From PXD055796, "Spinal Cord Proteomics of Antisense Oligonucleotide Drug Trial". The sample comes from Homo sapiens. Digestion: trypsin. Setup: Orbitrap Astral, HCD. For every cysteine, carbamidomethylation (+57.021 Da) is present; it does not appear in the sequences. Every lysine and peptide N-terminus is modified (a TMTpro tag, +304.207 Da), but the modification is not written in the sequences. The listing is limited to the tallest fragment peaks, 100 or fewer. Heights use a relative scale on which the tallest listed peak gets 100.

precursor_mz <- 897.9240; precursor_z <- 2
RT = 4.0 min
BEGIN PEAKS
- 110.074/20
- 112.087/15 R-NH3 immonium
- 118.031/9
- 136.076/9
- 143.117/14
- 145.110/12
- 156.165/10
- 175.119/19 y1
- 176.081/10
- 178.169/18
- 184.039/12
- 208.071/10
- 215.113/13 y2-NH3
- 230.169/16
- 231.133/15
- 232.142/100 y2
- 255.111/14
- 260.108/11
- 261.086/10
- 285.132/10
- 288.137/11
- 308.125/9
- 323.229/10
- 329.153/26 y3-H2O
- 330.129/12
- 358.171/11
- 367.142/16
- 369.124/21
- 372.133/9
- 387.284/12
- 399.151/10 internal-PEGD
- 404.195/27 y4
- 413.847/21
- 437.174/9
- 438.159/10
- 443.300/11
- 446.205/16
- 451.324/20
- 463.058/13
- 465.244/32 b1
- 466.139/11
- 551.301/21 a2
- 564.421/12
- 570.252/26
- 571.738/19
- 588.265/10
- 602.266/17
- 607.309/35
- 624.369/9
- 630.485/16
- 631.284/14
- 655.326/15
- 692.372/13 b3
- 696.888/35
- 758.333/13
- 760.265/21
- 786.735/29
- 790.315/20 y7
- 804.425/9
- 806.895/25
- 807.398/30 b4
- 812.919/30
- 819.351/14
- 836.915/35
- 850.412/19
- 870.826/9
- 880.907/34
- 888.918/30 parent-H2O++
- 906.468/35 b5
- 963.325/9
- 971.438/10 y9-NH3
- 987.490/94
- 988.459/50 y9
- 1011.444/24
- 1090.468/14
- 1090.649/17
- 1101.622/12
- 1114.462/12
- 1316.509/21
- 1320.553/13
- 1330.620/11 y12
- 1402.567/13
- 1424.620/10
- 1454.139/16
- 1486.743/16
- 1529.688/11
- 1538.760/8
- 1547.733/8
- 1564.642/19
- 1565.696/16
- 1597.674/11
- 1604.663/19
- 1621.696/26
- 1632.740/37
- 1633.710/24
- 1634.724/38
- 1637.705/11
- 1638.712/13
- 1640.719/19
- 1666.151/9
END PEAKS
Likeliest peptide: CNIDVVCPEGDGR
Chance of being right: 99%
Mods: only the fixed ones; Mass error: -1.5 ppm; Bonds covered: 8 of 12; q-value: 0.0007; Cleavage: one end was not made by the enzyme